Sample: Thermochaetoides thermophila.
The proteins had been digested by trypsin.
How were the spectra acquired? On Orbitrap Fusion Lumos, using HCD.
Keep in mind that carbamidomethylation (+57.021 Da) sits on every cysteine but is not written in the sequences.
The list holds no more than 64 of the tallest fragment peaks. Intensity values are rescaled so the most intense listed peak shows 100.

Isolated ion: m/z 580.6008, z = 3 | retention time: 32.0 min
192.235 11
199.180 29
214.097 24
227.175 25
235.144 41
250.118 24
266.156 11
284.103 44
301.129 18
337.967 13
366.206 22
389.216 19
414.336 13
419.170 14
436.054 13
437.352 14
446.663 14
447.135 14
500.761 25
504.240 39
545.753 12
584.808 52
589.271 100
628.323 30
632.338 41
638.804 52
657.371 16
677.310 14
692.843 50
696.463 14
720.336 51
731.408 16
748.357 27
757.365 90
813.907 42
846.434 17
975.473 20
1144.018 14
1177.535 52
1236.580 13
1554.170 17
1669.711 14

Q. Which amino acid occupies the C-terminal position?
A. Arginine, written R.

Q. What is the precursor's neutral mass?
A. M = (m/z − 1.00728) × 3 = 1738.781 Da.

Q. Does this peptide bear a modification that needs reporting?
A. No, there is none to report.

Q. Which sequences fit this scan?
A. WNYVSDEDVKDVDR - near certain, 99%

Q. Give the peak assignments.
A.
389.216 y3
504.240 y4
632.338 y5
731.408 y6
366.206 y6^2+
846.434 y7
975.473 y8
545.753 y9^2+
1177.535 y10
589.271 y10^2+
638.804 y11^2+
720.336 y12^2+
301.129 b2
284.103 b2-17
447.135 int(SDED)